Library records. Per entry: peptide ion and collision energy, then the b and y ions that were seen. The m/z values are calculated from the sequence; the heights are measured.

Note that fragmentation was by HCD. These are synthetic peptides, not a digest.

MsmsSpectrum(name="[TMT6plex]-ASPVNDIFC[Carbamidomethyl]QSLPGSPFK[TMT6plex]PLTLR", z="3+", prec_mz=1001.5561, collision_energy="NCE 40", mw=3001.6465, peaks={175.119: (9, "y1"), 288.203: (2, "y2"), 301.207: (15, "b1"), 388.239: (27, "b2"), 389.251: (6, "y3"), 485.292: (2, "b3"), 584.361: (24, "b4"), 599.388: (16, "y5"), 600.887: (6, "y8^2"), 644.403: (2, "y9^2"), 672.914: (1, "y10^2"), 698.403: (10, "b5"), 721.440: (19, "y11^2"), 777.982: (2, "y12^2"), 813.430: (100, "b6"), 926.514: (33, "b7"), 956.645: (3, "y6"), 1073.583: (19, "b8"), 1103.714: (1, "y7"), 1200.767: (12, "y8"), 1233.614: (5, "b9"), 1287.799: (6, "y9"), 1344.820: (6, "y10"), 1361.672: (2, "b10"), 1441.873: (49, "y11"), 1448.704: (2, "b11"), 1554.957: (4, "y12"), 1641.989: (5, "y13"), 1770.047: (2, "y14"), 1930.078: (2, "y15")})

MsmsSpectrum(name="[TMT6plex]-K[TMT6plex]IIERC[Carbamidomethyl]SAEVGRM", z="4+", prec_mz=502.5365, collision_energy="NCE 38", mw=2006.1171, peaks={150.058: (23, "y1"), 294.218: (38, "b1^2"), 350.760: (35, "b2^2"), 363.181: (27, "y3"), 366.918: (38, "b5^3"), 407.302: (59, "b3^2"), 420.262: (11, "b6^3"), 449.272: (5, "b7^3"), 462.249: (62, "y4"), 471.823: (63, "b4^2"), 472.951: (14, "b8^3"), 515.966: (100, "b9^3"), 533.250: (20, "y9^2"), 548.988: (17, "b10^3"), 549.874: (19, "b5^2"), 567.996: (53, "b11^3"), 591.292: (51, "y5"), 654.313: (12, "y11^2"), 662.329: (38, "y6"), 710.855: (20, "y12^2"), 749.361: (33, "y7"), 773.445: (30, "b9^2"), 909.392: (13, "y8")})

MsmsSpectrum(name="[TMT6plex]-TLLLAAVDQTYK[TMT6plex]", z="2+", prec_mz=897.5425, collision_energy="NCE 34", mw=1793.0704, peaks={331.218: (52, "b1"), 376.276: (50, "y1"), 444.302: (76, "b2"), 539.339: (29, "y2"), 557.386: (100, "b3"), 640.387: (19, "y3"), 670.470: (69, "b4"), 741.507: (49, "b5"), 768.445: (45, "y4"), 812.544: (35, "b6"), 883.472: (28, "y5"), 911.613: (17, "b7"), 982.541: (16, "y6"), 1026.640: (17, "b8"), 1053.578: (21, "y7"), 1124.615: (23, "y8"), 1154.698: (3, "b9"), 1237.699: (14, "y9"), 1255.746: (2, "b10"), 1350.783: (4, "y10"), 1463.867: (2, "y11")})

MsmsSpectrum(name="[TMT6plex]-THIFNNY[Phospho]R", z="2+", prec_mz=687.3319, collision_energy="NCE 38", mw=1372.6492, peaks={175.119: (76, "y1"), 331.218: (69, "b1"), 364.718: (3, "b4^2"), 418.149: (12, "y2"), 421.740: (14, "b5^2"), 468.277: (100, "b2"), 478.761: (14, "b6^2"), 522.227: (13, "y7^2"), 532.192: (10, "y3"), 581.361: (45, "b3"), 600.276: (4, "b7^2"), 646.234: (16, "y4"), 728.429: (22, "b4"), 793.303: (55, "y5"), 842.472: (12, "b5"), 906.387: (40, "y6"), 956.515: (6, "b6"), 1043.446: (39, "y7")})

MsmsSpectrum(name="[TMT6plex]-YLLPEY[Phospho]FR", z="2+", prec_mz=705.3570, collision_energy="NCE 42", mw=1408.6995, peaks={175.119: (61, "y1"), 322.187: (12, "y2"), 393.234: (100, "b1"), 506.318: (87, "b2"), 509.244: (1, "y7^2"), 565.217: (22, "y3"), 619.402: (68, "b3"), 694.260: (4, "y4"), 791.312: (49, "y5"), 845.497: (14, "b5"), 904.396: (17, "y6"), 1017.481: (13, "y7"), 1088.527: (1, "b6")})

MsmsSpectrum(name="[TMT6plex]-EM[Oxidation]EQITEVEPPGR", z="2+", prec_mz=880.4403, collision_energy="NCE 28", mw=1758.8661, peaks={175.119: (4, "y1"), 329.193: (2, "y3"), 359.213: (11, "b1"), 426.246: (100, "y4"), 506.248: (2, "b2"), 555.289: (5, "y5"), 635.291: (5, "b3"), 654.357: (7, "y6"), 763.349: (3, "b4"), 783.400: (3, "y7"), 876.433: (6, "b5"), 884.447: (7, "y8"), 977.481: (2, "b6"), 997.531: (3, "y9"), 1106.524: (4, "b7"), 1125.590: (3, "y10"), 1205.592: (4, "b8"), 1254.632: (2, "y11"), 1334.635: (17, "b9"), 1401.668: (1, "y12")})

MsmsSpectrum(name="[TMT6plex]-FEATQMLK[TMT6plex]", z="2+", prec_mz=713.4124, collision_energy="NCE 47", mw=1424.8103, peaks={376.276: (70, "y1"), 377.239: (77, "b1"), 489.360: (26, "y2"), 506.281: (100, "b2"), 577.318: (45, "b3"), 620.400: (15, "y3"), 678.366: (29, "b4"), 748.459: (5, "y4"), 806.425: (27, "b5"), 849.507: (4, "y5"), 920.544: (2, "y6"), 937.465: (5, "b6"), 1049.586: (1, "y7"), 1050.549: (1, "b7")})

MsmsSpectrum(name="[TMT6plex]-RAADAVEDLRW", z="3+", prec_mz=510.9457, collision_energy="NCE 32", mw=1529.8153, peaks={205.097: (1, "y1"), 322.190: (40, "b4^2"), 357.708: (5, "b5^2"), 361.198: (1, "y2"), 407.243: (5, "b6^2"), 471.764: (8, "b7^2"), 474.282: (43, "y3"), 529.277: (100, "b8^2"), 585.819: (3, "b9^2"), 589.309: (4, "y4"), 643.372: (2, "b4"), 714.410: (3, "b5"), 718.352: (10, "y5"), 813.478: (1, "b6"), 817.420: (4, "y6"), 888.457: (14, "y7")})

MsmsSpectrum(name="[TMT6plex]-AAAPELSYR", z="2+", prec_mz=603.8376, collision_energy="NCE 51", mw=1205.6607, peaks={175.119: (53, "y1"), 301.207: (60, "b1"), 338.182: (9, "y2"), 372.244: (80, "b2"), 425.214: (6, "y3"), 443.282: (100, "b3"), 538.298: (12, "y4"), 540.334: (5, "b4"), 667.341: (2, "y5"), 669.377: (28, "b5"), 764.394: (4, "y6"), 782.461: (1, "b6"), 835.431: (1, "y7"), 906.468: (1, "y8")})

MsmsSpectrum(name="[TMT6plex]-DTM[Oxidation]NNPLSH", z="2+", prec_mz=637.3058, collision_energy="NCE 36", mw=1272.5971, peaks={156.077: (94, "y1"), 243.109: (74, "y2"), 345.197: (12, "b1"), 356.193: (4, "y3"), 446.245: (11, "b2"), 453.246: (19, "y4"), 593.280: (20, "b3"), 707.323: (24, "b4"), 821.366: (100, "b5"), 918.419: (11, "b6"), 929.415: (5, "y8"), 1031.503: (16, "b7"), 1118.535: (14, "b8")})

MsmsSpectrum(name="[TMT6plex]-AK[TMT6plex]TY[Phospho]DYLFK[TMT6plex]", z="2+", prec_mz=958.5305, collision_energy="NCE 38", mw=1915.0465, peaks={301.207: (25, "b1"), 376.276: (100, "y1"), 523.344: (55, "y2"), 559.288: (11, "b5^2"), 636.428: (21, "y3"), 658.465: (40, "b2"), 697.362: (9, "b7^2"), 759.513: (17, "b3"), 799.492: (84, "y4"), 808.430: (11, "y8^2"), 1117.569: (56, "b5"), 1393.717: (13, "b7"), 1540.785: (9, "b8")})

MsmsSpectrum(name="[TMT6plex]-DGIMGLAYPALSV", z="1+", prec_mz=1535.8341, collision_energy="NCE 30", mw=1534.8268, peaks={345.197: (6, "b1"), 402.219: (1, "b2"), 486.292: (8, "y5"), 515.303: (8, "b3"), 646.343: (10, "b4"), 649.356: (4, "y6"), 703.365: (9, "b5"), 816.449: (29, "b6"), 887.486: (59, "b7"), 1021.539: (1, "y10"), 1050.549: (100, "b8"), 1147.602: (2, "b9"), 1191.644: (2, "y12"), 1218.639: (12, "b10"), 1331.723: (17, "b11"), 1418.755: (7, "b12")})